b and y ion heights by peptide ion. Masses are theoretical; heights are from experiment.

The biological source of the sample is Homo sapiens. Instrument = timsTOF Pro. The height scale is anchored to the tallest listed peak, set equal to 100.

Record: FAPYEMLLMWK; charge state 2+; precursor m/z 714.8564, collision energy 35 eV
316.1656: 94 b3
333.1921: 83 y2
464.2326: 96 y3
577.3167: 100 y4
690.4008: 52 y5
821.4412: 95 y6
950.4838: 93 y7
1113.5471: 52 y8
1210.5999: 94 y9

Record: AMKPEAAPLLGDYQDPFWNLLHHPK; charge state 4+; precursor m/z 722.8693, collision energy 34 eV
398.7047: 100 b8++
518.2834: 43 y4
644.8511: 75 y10++
699.3494: 31 b7
702.3646: 28 y11++
766.3939: 17 y12++
796.4022: 42 b8
847.9255: 53 y13++
858.4944: 71 y7
909.4863: 63 b9
933.9497: 52 y15++
990.4918: 54 y16++
1022.5703: 44 b10
1191.6422: 41 y9
1288.6949: 28 y10
1371.6785: 43 b24++
1403.7219: 39 y11

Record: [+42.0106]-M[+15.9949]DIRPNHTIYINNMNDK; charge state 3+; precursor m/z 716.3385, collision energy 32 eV
311.1367: 100 y5++
512.2375: 52 b8++
735.3090: 56 y6
785.3610: 61 b6
848.3931: 92 y7
922.4200: 58 b7
1011.4564: 39 y8

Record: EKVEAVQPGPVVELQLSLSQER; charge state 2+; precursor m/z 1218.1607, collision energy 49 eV
486.2558: 32 b4
656.3614: 36 b6
784.4199: 100 b7
881.4727: 52 b8
1073.5950: 38 y9
1233.6837: 36 b12

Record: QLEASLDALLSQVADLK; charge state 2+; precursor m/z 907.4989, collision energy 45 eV
242.1499: 100 b2
375.2238: 62 y3
442.2296: 88 b4
446.2609: 42 y4
529.2617: 38 b5
545.3293: 39 y5
673.3879: 41 y6
760.4199: 6 y7
828.4098: 45 b8
873.5040: 24 y8
941.4938: 30 b9
986.5881: 37 y9
1054.5779: 44 b10
1057.6252: 37 y10
1172.6521: 92 y11
1285.7362: 33 y12
1372.7682: 47 y13
1443.8053: 50 y14

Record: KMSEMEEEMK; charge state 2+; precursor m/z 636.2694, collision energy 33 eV
665.2811: 82 y5
796.3215: 9 y6
865.3430: 79 b7
925.3641: 100 y7
994.3856: 58 b8
1012.3962: 70 y8
1125.4261: 37 b9
1143.4366: 38 y9

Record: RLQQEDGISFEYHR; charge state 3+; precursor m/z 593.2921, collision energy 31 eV
328.1797: 85 b5++
398.2510: 56 b3
475.2412: 73 y3
476.2378: 42 y7++
526.3096: 35 b4
604.2838: 52 y4
655.3522: 28 b5
751.3522: 38 y5
770.3792: 21 b6
802.3786: 63 b13++
827.4006: 100 b7
838.3842: 92 y6
940.4847: 17 b8
951.4683: 69 y7
1008.4897: 61 y8

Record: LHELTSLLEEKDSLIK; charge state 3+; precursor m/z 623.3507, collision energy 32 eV
251.1503: 100 b2
380.1928: 43 b3
460.3130: 54 y4
575.3399: 40 y5
594.3246: 44 b5
681.3566: 34 b6
688.3876: 41 y12++
703.4349: 50 y6
744.9296: 80 y13++
794.4407: 32 b7
804.9276: 37 b14++
809.4509: 46 y14++
832.4775: 56 y7
907.5247: 28 b8
961.5201: 49 y8
1036.5674: 34 b9
1074.6041: 28 y9

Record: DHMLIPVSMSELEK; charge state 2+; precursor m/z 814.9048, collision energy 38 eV
253.0931: 96 b2
384.1336: 85 b3
389.2395: 100 y3
497.2177: 65 b4
518.2820: 77 y4
605.3141: 27 y5
610.3018: 59 b5
823.3866: 64 y7
893.4550: 74 b8
922.4550: 57 y8
1019.5078: 57 y9
1024.4955: 15 b9
1132.5918: 34 y10
1245.6759: 65 y11
1376.7164: 71 y12